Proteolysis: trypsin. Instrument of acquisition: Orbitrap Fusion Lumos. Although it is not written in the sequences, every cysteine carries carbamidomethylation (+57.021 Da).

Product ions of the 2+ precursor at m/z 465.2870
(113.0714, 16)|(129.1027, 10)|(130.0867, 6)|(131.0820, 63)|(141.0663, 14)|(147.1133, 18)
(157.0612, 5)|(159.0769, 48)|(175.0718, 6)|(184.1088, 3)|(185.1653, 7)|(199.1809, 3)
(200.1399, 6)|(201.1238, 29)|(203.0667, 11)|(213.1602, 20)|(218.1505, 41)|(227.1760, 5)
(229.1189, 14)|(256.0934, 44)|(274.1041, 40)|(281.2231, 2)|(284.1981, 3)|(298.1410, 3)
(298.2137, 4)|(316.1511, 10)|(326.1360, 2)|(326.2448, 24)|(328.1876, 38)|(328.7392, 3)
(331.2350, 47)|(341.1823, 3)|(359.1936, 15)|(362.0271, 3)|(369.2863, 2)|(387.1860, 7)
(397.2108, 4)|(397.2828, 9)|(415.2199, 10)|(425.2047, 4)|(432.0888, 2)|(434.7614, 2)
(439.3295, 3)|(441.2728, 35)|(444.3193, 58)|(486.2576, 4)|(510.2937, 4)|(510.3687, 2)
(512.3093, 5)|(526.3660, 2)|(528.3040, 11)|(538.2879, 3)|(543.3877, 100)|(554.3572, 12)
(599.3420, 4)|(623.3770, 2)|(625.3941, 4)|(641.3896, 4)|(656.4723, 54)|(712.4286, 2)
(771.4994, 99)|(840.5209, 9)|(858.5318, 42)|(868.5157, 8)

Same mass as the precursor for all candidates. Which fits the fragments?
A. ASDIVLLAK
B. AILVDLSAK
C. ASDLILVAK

The answer is A, ASDIVLLAK. The number of matched b and y ions is 15 for A, 8 for B and 11 for C.

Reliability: 99%
Fragment ions: 129.10 y1-H2O, 130.09 y1-NH3, 131.08 a2, 141.07 b2-H2O, 147.11 y1, 159.08 b2, 175.07 int SD-CO, 185.17 int IV-CO, 199.18 int LL-CO, 200.14 y2-H2O, 201.12 y2-NH3, 203.07 int SD, 213.16 int IV, 218.15 y2, 227.18 int LL, 229.12 int DI, 256.09 b3-H2O, 274.10 b3, 298.14 int SDI-H2O, 298.21 int LLA, 316.15 int SDI, 326.24 int IVL, 328.19 int DIV, 328.74 y6++, 331.24 y3, 359.19 a4, 387.19 b4, 397.28 int VLLA, 415.22 int SDIV, 439.33 int IVLL, 441.27 int DIVL, 444.32 y4, 486.26 b5, 526.37 y5-NH3, 543.39 y5, 599.34 b6, 656.47 y6, 712.43 b7, 771.50 y7, 840.52 y8-H2O, 858.53 y8